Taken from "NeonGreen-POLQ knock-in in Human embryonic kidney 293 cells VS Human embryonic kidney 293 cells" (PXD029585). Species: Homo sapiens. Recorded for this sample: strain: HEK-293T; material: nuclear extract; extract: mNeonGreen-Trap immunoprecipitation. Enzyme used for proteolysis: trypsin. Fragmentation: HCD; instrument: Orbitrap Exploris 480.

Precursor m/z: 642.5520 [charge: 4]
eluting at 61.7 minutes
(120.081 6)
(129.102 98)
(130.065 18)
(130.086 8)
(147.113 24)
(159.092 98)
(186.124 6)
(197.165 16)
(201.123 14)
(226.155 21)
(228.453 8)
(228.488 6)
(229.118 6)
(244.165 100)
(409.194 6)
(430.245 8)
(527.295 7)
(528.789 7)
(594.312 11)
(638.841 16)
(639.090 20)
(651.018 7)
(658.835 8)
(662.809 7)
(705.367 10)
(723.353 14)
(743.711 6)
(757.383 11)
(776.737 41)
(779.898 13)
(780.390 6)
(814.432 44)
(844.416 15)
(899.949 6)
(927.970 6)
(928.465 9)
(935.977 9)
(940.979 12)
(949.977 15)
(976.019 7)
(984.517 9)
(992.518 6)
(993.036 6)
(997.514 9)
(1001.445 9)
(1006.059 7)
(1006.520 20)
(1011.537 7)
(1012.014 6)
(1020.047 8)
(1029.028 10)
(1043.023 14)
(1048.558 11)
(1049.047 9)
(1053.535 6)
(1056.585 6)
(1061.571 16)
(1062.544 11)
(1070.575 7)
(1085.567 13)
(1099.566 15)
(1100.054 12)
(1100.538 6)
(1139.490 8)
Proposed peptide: ERQITEEDLEGKTEEEIEMMK
Assignment confidence: fairly confident, 90%
Other possibilities: -
Mods: none; Elemental formula: C105H175N27O43S2; Calculated monoisotopic mass: 2566.1778 Da; Matched intensity: 18%; Backbone bonds with an ion: 7 of 20; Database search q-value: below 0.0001; From protein: U4/U6.U5 small nuclear ribonucleoprotein 27 kDa protein (SNRNP27, Q8WVK2); Protein positions: 85-105; Organism: Homo sapiens; Residues the ladder does not order: E1-I4, T5-E6, E7-D8, L9-E10, G11-K12, T13-E18
Fragment matches: y1+ 147.113 | y3+ 409.194 | y9+ 1139.490 | y11++ 662.809 | b4+ 527.295 | b6+ 757.383 | b8+ 1001.445 | y1-H2O+ 129.102 | y1-NH3+ 130.086